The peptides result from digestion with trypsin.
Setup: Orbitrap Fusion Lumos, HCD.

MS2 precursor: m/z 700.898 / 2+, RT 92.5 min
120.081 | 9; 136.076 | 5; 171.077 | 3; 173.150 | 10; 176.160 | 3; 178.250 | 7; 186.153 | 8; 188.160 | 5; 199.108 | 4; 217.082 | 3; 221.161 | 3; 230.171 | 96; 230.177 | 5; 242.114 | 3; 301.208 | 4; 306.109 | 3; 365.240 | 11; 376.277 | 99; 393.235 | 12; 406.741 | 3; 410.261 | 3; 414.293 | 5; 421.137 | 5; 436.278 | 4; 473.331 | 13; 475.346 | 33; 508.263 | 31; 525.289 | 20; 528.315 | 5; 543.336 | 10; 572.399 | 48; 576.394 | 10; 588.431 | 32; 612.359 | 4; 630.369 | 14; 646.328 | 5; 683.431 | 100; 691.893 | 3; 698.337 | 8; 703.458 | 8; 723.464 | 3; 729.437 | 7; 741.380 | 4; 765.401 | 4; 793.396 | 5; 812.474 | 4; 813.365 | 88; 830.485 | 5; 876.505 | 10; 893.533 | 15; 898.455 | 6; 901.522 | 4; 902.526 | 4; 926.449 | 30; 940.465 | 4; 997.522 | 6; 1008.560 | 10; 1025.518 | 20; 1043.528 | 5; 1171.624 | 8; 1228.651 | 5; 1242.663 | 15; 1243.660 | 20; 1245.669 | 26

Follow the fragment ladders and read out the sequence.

Precursor (2+) at m/z 700.898: neutral mass 1399.781 Da.

From a start of water plus a proton (19.018), the y ions read from the C-terminal end:
y1 376.277: +357.259 = K(+229.16)
y2 475.346: +99.069 = V
y3 588.431: +113.085 = L/I
y4 703.458: +115.027 = D
y5 893.533: +190.075 = W(+3.99)
y6 1008.560: +115.027 = D
Last y -> MH+ (whole peptide): 392.23 = Y with the terminal +229.16

b ladder as read from the N-terminus, with a proton (1.007) as the base:
b1 393.235: +392.228 = Y with the terminal +229.16
b2 508.263: +115.028 = D
b3 698.337: +190.074 = W(+3.99)
b4 813.365: +115.028 = D
b5 926.449: +113.084 = L/I
b6 1025.518: +99.069 = V
Subtract the last b ion from the whole peptide (MH+, less water): 357.26 = K(+229.16)

We match the spectrum to [TMT6plex]-YDW[Trp->Kynurenin]DLVK[TMT6plex], calculated mass 1399.775 Da. Note that the steps do not separate L from I.

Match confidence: fairly confident, 90%
Ions assigned: Y immonium at 136.08 | tag ion at 230.17 | int DW[Trp->Kynurenin] at 306.11 | a1 at 365.24 | y1 at 376.28 | b1 at 393.24 | int DW[Trp->Kynurenin]D at 421.14 | y2 at 475.35 | b2 at 508.26 | y3 at 588.43 | parent-H2O^2 at 691.89 | b3 at 698.34 | y4 at 703.46 | b4 at 813.37 | y5-NH3 at 876.51 | y5 at 893.53 | a5 at 898.46 | b5 at 926.45 | a6 at 997.52 | y6 at 1008.56 | b6 at 1025.52